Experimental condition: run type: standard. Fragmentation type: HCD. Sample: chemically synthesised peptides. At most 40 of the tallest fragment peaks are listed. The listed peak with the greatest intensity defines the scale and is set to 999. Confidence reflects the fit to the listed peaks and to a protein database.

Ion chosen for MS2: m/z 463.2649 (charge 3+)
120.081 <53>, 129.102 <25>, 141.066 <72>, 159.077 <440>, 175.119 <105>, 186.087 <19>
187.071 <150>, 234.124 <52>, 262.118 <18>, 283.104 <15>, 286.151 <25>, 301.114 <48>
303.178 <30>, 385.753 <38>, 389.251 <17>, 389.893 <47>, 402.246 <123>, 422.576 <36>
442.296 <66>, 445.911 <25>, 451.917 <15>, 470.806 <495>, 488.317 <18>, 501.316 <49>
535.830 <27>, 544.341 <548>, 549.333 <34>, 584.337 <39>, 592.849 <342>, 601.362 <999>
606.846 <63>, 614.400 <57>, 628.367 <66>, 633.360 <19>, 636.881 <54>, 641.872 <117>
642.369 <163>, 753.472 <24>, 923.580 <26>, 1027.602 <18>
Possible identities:
1. DANFGLRLVVQR, high
PTMs: none; Elemental formula: C61H102N20O17; Theoretical neutral mass: 1386.7732 Da; Precursor mass error: -0.2 ppm; Observed mass: 1386.773 Da; Stretches of unproven order: none
Fragment annotation:
mz,ion
120.081,imm. F
159.077,a2
175.119,y1
186.087,AN internal
187.071,b2
234.124,NF-CO internal
262.118,NF internal
283.104,b3-H2O
286.151,y2-NH3
301.114,b3
303.178,y2
385.753,y6^2+
402.246,y3
442.296,y7^2+
470.806,y8^2+
501.316,y4
535.830,y9-NH3^2+
544.341,y9^2+
592.849,y10-NH3^2+
601.362,y10^2+
614.400,y5
628.367,y11-NH3^2+
636.881,y11^2+
753.472,y6-NH3
923.580,y8-NH3